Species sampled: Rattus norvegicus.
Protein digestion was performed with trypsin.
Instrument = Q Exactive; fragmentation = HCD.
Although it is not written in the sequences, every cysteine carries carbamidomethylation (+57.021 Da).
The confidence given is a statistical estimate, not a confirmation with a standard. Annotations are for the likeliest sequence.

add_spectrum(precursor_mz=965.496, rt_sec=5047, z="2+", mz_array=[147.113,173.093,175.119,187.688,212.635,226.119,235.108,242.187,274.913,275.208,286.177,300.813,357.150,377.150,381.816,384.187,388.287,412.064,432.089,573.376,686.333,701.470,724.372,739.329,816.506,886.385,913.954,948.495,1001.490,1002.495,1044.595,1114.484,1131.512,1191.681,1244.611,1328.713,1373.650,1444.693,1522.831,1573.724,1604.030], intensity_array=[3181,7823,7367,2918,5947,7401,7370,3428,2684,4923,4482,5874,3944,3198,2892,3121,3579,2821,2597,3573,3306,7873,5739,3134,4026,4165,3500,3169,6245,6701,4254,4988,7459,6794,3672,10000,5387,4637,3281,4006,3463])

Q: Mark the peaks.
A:
| m/z | ion |
|---|---|
| 147.113 | y1 +K |
| 275.208 | y2 +K |
| 388.287 | y3 +L |
| 573.376 | y5 +GQ |
| 701.470 | y6 +K |
| 816.506 | y7 +D |
| 1044.595 | y9 +LD |
| 1191.681 | y10 +F |
| 1328.713 | y11 +H |
| 377.150 | b3 +DFN |
| 739.329 | b6 +PQH |
| 886.385 | b7 +F |
| 1114.484 | b9 +LD |
| 235.108 | a2 |

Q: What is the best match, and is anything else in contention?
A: DFNPQHFLDDKGQLKK (99%)

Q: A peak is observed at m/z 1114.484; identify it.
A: m/z 1114.484 is labelled b9, which refers to the first 9 residues (DFNPQHFLD), charge 1+.

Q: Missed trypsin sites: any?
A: Missed sites: 2, after K11 and K15.

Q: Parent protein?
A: Cytochrome P450 2A2 (Cyp2a2, P15149), residues 408 to 423.

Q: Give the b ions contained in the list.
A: b3, b6, b7 and b9.